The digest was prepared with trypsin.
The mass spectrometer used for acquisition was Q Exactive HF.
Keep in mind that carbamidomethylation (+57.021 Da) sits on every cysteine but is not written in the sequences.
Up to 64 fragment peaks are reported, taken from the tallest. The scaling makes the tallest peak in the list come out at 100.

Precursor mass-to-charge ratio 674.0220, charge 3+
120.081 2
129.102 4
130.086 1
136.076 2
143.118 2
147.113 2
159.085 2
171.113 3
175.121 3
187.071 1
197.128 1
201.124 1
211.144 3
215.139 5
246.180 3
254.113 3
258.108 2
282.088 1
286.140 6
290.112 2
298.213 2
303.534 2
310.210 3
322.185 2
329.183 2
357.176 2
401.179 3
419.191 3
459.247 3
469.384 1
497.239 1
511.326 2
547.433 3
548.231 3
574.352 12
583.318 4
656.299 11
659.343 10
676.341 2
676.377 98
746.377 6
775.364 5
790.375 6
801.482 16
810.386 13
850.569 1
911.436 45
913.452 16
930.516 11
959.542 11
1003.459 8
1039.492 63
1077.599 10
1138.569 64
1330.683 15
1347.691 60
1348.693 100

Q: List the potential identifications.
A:
1. VADALTTPIVQTSTYHFR, probability 0.99

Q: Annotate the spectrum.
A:
immonium F: 120.081
immonium Y: 136.076
a2: 143.118
b2: 171.113
y1: 175.121
internal AD: 187.071
internal LT-H2O: 197.128
internal PI: 211.144
internal LT: 215.139
internal ADA: 258.108
b3: 286.140
internal PIV: 310.210
y2: 322.185
a4: 329.183
b4: 357.176
y3: 459.247
y6: 810.386
y7: 911.436
y8: 1039.492
y9: 1138.569
y11-H2O: 1330.683
y11: 1348.693